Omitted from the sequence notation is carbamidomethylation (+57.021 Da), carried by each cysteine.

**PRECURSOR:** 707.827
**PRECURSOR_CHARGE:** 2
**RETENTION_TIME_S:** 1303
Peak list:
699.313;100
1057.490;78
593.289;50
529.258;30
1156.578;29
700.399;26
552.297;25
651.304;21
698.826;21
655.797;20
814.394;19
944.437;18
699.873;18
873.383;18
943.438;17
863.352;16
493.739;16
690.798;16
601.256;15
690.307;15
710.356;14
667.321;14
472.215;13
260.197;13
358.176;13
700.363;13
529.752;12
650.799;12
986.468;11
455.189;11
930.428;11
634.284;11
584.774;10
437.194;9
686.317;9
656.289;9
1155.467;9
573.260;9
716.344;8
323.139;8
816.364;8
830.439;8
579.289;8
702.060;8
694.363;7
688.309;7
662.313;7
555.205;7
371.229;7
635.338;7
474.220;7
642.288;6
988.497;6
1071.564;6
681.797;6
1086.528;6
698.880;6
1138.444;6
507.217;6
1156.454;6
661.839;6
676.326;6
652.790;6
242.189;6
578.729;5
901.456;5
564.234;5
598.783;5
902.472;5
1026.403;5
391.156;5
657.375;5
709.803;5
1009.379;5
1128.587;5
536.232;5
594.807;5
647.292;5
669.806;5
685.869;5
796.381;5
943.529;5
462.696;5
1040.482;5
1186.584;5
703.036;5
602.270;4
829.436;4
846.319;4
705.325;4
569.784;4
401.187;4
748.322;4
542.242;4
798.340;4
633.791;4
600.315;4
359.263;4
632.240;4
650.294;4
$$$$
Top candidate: NDKNEFDYEIK, near certain, 99%
Modifications: none; Formula: C62H91N15O23; Theoretical neutral mass: 1413.6412 Da; Share of listed intensity explained: 46%; Residues whose order the peaks leave open: I10-K11
Fragment assignments: {"y_2": 260.197, "b_3": 358.176, "y_3-H2O": 371.229, "b_4-NH3": 455.189, "b_4": 472.215, "y_4": 552.297, "internal EFDY": 555.205, "a_5": 573.260, "y_9-NH3++": 584.774, "y_9++": 593.289, "b_5": 601.256, "y_10-NH3++": 642.288, "y_5-NH3": 650.294, "y_10++": 650.799, "y_5": 667.321, "prec-H2O++": 698.826, "prec-NH3++": 699.313, "b_6": 748.322, "y_6-H2O": 796.381, "y_6": 814.394, "b_7-NH3": 846.319, "b_7": 863.352, "y_7": 943.438, "y_7 isotope": 944.437, "b_8-NH3": 1009.379, "b_8": 1026.403, "y_8": 1057.490, "b_9-NH3": 1138.444, "b_9": 1155.467}
Another precursor seems to contribute: RIECEQGLAVIK (2+, m/z 708.38): y_3 359.263, b_5 688.309, b_6 816.364, b_7 873.383, b_8 986.468, b_10 1156.578

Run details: Taxon: Flavobacterium sp. F52. Cultures harvested at mid-late growth, lysed by boiling in LDS buffer, single SDS-PAGE gel band excised, reduced/alkylated, trypsin digested; nanoLC-ESI-MS/MS on Orbitrap Fusion, 60 min gradient, 25 cm column; MaxQuant LFQ. For digestion, trypsin was used. Instrument = Orbitrap Fusion.